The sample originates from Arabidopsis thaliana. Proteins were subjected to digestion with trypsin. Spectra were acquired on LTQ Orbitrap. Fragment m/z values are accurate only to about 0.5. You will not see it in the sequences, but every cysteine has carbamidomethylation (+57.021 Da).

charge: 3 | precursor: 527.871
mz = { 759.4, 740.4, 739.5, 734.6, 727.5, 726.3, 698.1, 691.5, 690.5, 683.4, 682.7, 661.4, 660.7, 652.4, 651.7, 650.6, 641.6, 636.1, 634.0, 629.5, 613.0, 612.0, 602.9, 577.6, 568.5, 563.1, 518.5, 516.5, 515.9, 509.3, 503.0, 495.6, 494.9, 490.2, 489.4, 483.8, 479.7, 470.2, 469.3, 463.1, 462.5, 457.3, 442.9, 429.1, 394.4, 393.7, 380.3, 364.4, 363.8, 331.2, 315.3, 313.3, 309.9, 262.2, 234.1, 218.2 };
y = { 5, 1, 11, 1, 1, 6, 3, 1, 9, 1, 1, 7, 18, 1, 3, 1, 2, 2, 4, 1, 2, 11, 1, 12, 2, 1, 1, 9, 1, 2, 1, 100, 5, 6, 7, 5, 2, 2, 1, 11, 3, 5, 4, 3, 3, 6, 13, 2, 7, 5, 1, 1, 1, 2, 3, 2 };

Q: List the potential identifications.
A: NFS[Phospho]PGDVS[Phospho]DREAK
Assignment confidence: 99%
Alternatives: none found

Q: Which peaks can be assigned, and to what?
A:
| m/z | ion |
|---|---|
| 234.1 | a2 |
| 331.2 | b3-H3PO4 |
| 429.1 | b3 |
| 442.9 | y7 2+ |
| 479.7 | y9-H3PO4 2+ |
| 495.6 | prec-H3PO4 3+ |
| 577.6 | y10 2+ |
| 612.0 | y11-H3PO4 2+ |
| 634.0 | b11-H3PO4 2+ |
| 660.7 | y11 2+ |
| 698.1 | b6 |

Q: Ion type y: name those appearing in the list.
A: y7, y10 and y11.

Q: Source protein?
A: Peptidyl-prolyl cis-trans isomerase CYP63 (CYP63, Q9LY75), residues 197 to 209; the same sequence is also encoded elsewhere (other genes: 3).

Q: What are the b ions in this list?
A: b3 and b6.

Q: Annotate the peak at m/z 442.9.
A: Peak at m/z 442.9, assigned y7 2+: the last 7 residues (VSDREAK), charge 2+.